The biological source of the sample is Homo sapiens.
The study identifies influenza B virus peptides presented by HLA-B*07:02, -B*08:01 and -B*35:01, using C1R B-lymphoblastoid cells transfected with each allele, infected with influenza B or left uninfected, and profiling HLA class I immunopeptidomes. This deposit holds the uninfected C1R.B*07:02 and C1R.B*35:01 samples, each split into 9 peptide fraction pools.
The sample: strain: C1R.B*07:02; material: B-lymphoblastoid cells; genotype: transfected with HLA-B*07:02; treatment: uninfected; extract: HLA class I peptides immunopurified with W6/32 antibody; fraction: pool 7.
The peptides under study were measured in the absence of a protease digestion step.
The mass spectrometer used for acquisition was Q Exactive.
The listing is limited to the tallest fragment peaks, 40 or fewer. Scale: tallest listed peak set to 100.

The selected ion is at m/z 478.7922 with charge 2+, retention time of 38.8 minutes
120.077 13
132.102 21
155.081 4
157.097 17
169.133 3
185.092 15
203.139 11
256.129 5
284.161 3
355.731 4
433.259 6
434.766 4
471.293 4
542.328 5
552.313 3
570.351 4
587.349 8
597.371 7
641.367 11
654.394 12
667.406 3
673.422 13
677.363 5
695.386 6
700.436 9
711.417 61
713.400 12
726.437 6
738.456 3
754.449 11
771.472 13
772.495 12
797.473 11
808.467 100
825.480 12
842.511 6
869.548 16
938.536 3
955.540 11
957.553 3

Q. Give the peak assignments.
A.
132.10  y1+
203.14  y2+
673.42  y7+
772.50  y8+
869.55  y9+
185.09  b2+
284.16  b3+
641.37  b7+
754.45  b8+
825.48  b9+
552.31  b6-H2O+
808.47  b9-NH3+
157.10  a2+

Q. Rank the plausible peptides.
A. SPVSKAALAL (almost certain, 98%)